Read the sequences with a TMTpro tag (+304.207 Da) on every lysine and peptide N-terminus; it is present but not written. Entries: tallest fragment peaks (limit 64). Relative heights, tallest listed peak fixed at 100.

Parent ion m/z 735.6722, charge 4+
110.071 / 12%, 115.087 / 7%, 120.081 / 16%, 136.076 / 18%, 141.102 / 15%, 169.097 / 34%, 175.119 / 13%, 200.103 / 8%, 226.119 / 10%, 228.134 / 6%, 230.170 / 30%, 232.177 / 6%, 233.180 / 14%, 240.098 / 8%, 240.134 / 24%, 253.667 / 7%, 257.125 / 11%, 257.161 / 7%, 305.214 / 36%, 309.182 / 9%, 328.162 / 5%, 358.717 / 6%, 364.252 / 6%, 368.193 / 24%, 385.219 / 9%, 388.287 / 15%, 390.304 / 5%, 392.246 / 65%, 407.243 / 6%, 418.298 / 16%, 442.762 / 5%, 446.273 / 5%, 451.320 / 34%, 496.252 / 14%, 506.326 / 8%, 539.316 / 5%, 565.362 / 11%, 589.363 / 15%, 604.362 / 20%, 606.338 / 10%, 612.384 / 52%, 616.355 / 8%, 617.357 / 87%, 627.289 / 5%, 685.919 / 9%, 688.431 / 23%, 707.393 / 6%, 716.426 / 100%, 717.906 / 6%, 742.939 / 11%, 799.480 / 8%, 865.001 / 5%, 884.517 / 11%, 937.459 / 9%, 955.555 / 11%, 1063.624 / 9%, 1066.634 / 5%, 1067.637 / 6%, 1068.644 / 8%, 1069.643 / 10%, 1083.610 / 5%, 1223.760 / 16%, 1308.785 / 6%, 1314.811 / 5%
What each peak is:
ion	m/z
imm. F	120.08
int PA-CO	141.10
int PA	169.10
int AQ	200.10
int PQ	226.12
int QV	228.13
int PAA	240.13
int QQ	257.13
whole tag	305.21
int AQQ	328.16
a1	364.25
int PAAQ	368.19
b1	392.25
y1	451.32
int PAAQQ	496.25
y2	565.36
a3	589.36
y5²⁺	612.38
b3	617.36
int PAAQQM	627.29
y6²⁺	685.92
a4	688.43
b4	716.43
y7²⁺	742.94
y8²⁺	799.48
y9²⁺	865.00
b6	884.52
b7	955.56
b8	1083.61
y5	1223.76
Candidate: SPQVPAAQQMLNFPEKNK
Confidence: very high
Elemental formula: C113[13C]21H218N28[15N]6O36S
Monoisotopic mass: 2938.6520 Da
Precursor error: +2.6 ppm
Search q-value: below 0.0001
Protein's organism: Homo sapiens
Observed mass: 2938.660 Da

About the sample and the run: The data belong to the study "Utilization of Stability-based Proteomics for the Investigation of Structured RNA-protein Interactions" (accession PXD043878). The biological source of the sample is Homo sapiens. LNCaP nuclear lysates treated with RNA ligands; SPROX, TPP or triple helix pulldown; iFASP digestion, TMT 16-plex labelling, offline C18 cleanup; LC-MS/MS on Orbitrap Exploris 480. Recorded for this sample: strain: LNCaP; material: nuclear lysate. The digest was prepared with trypsin. MS/MS on Orbitrap Exploris 480, fragmentation by HCD.